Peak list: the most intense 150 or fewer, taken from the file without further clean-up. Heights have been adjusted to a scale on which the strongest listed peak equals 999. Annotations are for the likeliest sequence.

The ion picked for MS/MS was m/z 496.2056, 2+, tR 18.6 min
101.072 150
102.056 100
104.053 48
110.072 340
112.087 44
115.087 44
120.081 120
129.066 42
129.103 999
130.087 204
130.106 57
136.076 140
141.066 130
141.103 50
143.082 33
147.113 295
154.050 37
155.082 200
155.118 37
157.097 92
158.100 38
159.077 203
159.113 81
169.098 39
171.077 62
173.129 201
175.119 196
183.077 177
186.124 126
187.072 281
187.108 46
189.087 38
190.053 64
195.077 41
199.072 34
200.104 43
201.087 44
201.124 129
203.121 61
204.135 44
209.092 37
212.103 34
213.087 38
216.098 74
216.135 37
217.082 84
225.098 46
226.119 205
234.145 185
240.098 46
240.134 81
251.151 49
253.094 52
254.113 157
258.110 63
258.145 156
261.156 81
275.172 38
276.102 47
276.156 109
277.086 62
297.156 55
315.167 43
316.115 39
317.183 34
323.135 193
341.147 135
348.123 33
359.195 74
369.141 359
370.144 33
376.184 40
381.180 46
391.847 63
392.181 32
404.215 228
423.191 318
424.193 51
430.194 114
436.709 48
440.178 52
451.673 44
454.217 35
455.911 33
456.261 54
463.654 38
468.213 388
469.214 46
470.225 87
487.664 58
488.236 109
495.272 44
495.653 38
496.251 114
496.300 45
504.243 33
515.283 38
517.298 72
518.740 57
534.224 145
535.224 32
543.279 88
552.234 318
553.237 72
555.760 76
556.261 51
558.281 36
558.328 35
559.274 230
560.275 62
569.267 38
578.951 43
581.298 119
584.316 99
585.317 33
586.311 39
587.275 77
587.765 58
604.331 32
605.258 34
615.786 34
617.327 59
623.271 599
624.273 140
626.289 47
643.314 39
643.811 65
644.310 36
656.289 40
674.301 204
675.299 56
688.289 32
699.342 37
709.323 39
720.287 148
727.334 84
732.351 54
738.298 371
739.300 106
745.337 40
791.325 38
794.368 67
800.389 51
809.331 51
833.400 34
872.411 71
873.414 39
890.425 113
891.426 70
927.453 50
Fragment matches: 147.113 (y1+), 276.156 (y2+), 423.191 (y3+), 552.234 (y4+), 623.271 (y5+), 738.298 (y6+), 809.331 (y7+), 183.077 (b2+), 254.113 (b3+), 369.141 (b4+), 440.178 (b5+), 129.103 (y1-H2O+), 130.087 (y1-NH3+), 258.145 (y2-H2O+), 359.195 (y3-CH4SO+), 488.236 (y4-CH4SO+), 534.224 (y4-H2O+), 559.274 (y5-CH4SO+), 605.258 (y5-H2O+), 674.301 (y6-CH4SO+), 720.287 (y6-H2O+), 745.337 (y7-CH4SO+), 791.325 (y7-H2O+), 155.082 (a2+), 226.119 (a3+), 341.147 (a4+), 258.110 (internal-AAD), 316.115 (internal-DAE), 348.123 (internal-AEM(+15.99)), 101.072 (immonium Q), 102.056 (immonium E), 104.053 (immonium M), 130.106 (y1-H2O+ isotope), 370.144 (b4+ isotope), 424.193 (y3+ isotope), 535.224 (y4-H2O+ isotope), 553.237 (y4+ isotope), 560.275 (y5-CH4SO+ isotope), 624.273 (y5+ isotope), 675.299 (y6-CH4SO+ isotope), 739.300 (y6+ isotope)
Match: (-17.03)-QAADAEM(+15.99)EK
Probability correct: 0.99
PTMs: cyclisation to pyroglutamate on the N-terminus and oxidation on M7
Calculated monoisotopic mass: 990.3964 Da
Mass error: +0.2 ppm
Explained intensity: 46%
Bonds covered: 7 of 8
Protein: Plectin (Plec, Q9QXS1)
Protein positions: 2306-2314
Order not fixed by the main ion series: Q1-A2
Probable second peptide in the scan: GKEDISQNKDDSSLSM(+15.99)SK (4+, m/z 496.98): 186.124 (b2+), 234.145 (y2+), 315.167 (b3+), 381.180 (y3+), 430.194 (b4+), 468.213 (y4+), 543.279 (b5+), 581.298 (y5+), 872.411 (b8+)

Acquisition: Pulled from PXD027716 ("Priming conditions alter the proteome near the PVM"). The sample was sourced from Mus musculus. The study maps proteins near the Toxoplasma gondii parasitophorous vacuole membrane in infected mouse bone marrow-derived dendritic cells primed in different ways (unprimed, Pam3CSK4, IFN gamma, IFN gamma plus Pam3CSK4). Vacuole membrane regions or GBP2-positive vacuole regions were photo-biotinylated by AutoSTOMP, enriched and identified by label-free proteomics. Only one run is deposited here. Experimental condition: strain: T. gondii ME49 expressing GFP and luciferase; material: bone marrow-derived dendritic cells; treatment: Toxoplasma gondii infection; time: 2 h post-infection. Digestion enzyme: trypsin. Instrument = Q Exactive HF; fragmentation = HCD.